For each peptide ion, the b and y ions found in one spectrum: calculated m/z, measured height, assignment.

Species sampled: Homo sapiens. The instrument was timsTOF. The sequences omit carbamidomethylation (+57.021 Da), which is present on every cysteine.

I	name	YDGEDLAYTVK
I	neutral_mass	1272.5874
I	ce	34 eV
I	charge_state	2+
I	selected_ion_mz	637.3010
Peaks
• 279.0975, 561 [b(2)]
• 336.1190, 713 [b(3)]
• 347.2289, 483 [y(3)]
• 465.1616, 999 [b(4)]
• 510.2922, 354 [y(4)]
• 580.1885, 455 [b(5)]
• 581.3293, 898 [y(5)]
• 693.2726, 264 [b(6)]
• 694.4134, 326 [y(6)]
• 764.3098, 443 [b(7)]
• 809.4404, 623 [y(7)]
• 995.5044, 920 [y(9)]
• 1110.5314, 387 [y(10)]

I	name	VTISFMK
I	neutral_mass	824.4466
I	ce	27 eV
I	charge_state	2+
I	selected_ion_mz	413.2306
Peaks
• 278.1533, 719 [y(2)]
• 401.2395, 135 [b(4)]
• 425.2217, 775 [y(3)]
• 512.2537, 999 [y(4)]
• 625.3378, 550 [y(5)]
• 726.3855, 999 [y(6)]

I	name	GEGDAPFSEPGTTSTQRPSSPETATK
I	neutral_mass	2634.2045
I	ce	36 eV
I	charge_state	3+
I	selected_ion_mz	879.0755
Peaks
• 430.1569, 260 [b(5)]
• 674.2780, 170 [b(7)]
• 761.3101, 409 [b(8)]
• 873.4368, 223 [y(17)(2+)]
• 890.3527, 324 [b(9)]
• 908.4108, 457 [b(18)(2+)]
• 981.4742, 276 [y(19)(2+)]
• 1103.5348, 999 [y(21)(2+)]

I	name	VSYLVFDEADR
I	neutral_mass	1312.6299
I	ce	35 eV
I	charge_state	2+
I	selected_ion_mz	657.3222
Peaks
• 350.1711, 231 [b(3)]
• 361.1830, 87 [y(3)]
• 463.2551, 260 [b(4)]
• 490.2256, 252 [y(4)]
• 562.3235, 231 [b(5)]
• 605.2526, 396 [y(5)]
• 752.3210, 999 [y(6)]
• 851.3893, 696 [y(7)]
• 964.4734, 268 [y(8)]
• 1127.5367, 104 [y(9)]
• 1214.5688, 96 [y(10)]

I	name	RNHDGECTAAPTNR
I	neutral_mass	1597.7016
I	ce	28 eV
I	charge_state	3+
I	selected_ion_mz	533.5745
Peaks
• 244.1348, 303 [y(4)(2+)]
• 271.1513, 394 [b(2)]
• 408.2102, 575 [b(3)]
• 435.1696, 999 [b(7)(2+)]
• 485.6934, 371 [b(8)(2+)]
• 487.2623, 507 [y(4)]
• 521.2120, 757 [b(9)(2+)]
• 558.2994, 515 [y(5)]
• 580.2586, 394 [b(5)]
• 629.3365, 68 [y(6)]
• 664.7860, 500 [y(12)(2+)]
• 709.3012, 340 [b(6)]
• 721.8075, 583 [y(13)(2+)]
• 730.3842, 492 [y(7)]
• 869.3318, 424 [b(7)]
• 890.4149, 144 [y(8)]
• 970.3796, 416 [b(8)]
• 1112.4537, 235 [b(10)]

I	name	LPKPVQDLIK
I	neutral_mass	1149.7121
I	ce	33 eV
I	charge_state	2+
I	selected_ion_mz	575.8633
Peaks
• 260.1969, 75 [y(2)]
• 339.2391, 204 [b(3)]
• 373.2809, 53 [y(3)]
• 436.2918, 104 [b(4)]
• 488.3079, 90 [y(4)]
• 535.3602, 74 [b(5)]
• 616.3665, 168 [y(5)]
• 663.4188, 71 [b(6)]
• 715.4349, 112 [y(6)]
• 778.4457, 186 [b(7)]
• 812.4876, 999 [y(7)]
• 891.5298, 83 [b(8)]
• 940.5826, 182 [y(8)]
• 1004.6139, 55 [b(9)]
• 1037.6354, 62 [y(9)]

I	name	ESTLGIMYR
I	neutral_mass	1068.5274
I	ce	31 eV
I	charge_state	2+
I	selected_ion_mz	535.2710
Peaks
• 318.1296, 807 [b(3)]
• 431.2137, 999 [b(4)]
• 469.2228, 636 [y(3)]
• 582.3068, 747 [y(4)]
• 639.3283, 969 [y(5)]
• 752.4124, 797 [y(6)]
• 853.4600, 656 [y(7)]
• 940.4921, 605 [y(8)]